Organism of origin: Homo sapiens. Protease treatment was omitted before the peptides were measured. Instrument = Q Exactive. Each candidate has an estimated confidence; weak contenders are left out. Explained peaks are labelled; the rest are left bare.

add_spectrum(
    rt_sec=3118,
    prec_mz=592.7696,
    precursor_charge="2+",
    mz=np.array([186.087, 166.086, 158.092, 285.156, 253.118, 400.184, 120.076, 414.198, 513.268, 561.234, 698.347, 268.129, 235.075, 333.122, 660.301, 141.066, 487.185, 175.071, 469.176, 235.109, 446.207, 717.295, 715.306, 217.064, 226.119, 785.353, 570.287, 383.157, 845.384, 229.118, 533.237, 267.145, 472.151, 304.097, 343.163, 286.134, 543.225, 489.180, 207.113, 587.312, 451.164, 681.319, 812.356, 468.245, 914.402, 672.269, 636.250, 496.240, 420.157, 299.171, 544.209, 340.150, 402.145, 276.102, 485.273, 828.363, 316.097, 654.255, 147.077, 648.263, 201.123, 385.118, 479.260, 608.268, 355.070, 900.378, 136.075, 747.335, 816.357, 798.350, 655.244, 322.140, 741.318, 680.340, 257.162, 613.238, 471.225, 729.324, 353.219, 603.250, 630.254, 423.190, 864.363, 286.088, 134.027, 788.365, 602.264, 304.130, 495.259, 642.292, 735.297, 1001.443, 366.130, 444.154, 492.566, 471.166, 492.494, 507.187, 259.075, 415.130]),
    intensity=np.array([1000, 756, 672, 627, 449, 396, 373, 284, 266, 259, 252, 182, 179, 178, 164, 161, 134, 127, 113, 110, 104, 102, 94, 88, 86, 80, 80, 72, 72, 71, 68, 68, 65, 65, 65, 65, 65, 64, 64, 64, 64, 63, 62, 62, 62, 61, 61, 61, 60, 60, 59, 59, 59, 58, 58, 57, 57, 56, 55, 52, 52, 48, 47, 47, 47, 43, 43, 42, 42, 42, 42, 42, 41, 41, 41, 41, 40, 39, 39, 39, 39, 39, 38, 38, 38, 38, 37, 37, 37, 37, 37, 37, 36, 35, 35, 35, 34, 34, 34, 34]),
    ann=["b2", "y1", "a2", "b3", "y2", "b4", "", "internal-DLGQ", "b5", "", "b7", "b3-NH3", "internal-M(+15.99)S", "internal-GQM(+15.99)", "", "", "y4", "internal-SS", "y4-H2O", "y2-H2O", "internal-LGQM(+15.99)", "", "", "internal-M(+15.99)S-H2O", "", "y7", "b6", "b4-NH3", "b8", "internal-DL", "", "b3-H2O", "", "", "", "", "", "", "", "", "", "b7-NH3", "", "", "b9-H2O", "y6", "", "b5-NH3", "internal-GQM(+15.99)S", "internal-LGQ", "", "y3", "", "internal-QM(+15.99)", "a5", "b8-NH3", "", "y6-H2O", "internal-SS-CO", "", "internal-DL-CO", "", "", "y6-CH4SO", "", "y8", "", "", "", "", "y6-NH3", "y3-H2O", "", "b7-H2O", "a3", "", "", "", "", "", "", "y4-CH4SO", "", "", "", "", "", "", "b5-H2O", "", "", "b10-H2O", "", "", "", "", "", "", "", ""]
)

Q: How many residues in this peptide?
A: Its length is 11 residues.

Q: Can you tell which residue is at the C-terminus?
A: Phenylalanine, symbol F.

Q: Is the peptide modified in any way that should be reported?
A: Yes, specifically oxidation on M8.

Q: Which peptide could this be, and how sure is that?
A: NAVDLGQM(+15.99)SSF, probability 0.99

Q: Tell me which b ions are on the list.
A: b2, b3, b4, b5, b6, b7 and b8.